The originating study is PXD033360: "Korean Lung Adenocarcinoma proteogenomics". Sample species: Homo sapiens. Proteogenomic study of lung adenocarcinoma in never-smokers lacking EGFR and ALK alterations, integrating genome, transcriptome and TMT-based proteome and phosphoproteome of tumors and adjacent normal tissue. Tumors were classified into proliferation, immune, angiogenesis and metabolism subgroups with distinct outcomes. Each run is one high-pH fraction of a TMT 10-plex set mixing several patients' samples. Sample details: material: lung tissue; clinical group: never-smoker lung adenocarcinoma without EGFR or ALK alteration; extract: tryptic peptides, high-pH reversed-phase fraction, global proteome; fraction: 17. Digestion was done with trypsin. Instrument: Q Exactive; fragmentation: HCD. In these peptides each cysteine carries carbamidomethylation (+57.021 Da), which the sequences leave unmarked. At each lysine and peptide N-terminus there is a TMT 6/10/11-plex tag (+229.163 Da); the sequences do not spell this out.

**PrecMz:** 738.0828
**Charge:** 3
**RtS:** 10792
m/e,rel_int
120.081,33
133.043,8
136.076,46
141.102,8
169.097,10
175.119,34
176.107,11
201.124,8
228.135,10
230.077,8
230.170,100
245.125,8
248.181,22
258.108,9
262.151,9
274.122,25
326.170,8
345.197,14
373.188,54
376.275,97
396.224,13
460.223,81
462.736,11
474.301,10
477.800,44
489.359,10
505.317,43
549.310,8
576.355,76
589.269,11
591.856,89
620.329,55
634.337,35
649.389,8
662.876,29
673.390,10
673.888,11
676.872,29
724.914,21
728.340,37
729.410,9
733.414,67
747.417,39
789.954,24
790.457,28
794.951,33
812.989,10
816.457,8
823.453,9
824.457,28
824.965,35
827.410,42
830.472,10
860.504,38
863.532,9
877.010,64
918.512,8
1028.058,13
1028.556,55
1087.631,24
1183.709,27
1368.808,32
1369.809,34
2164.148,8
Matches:
1. DDERVPALNLLICLVSR, very high
PTMs: only the fixed ones
Calculated monoisotopic mass: 2211.2248 Da
Intensity explained: 58%
Backbone bonds with an ion: 13 of 16
Species: Homo sapiens
Observed mass: 2211.227 Da
Peak annotations:
133.043 immonium C(cam)
141.102 internal PA-CO
169.097 internal PA
175.119 y1
228.135 internal LN
230.170 whole tag
245.125 y2-NH3
262.151 y2
274.122 internal IC
345.197 b1
373.188 b4++
396.224 internal PALN
460.223 b2
462.736 b6-NH3++
474.301 y4
589.269 b3
591.856 y10-H2O++
620.329 b9++
634.337 y5
676.872 b10++
728.340 b4-NH3
729.410 y6-H2O
733.414 b11++
747.417 y6
789.954 b12++
790.457 b12++ M+1
827.410 b5-NH3
860.504 y7
877.010 y15++
1087.631 y9
1368.808 y12
1369.809 y12 M+1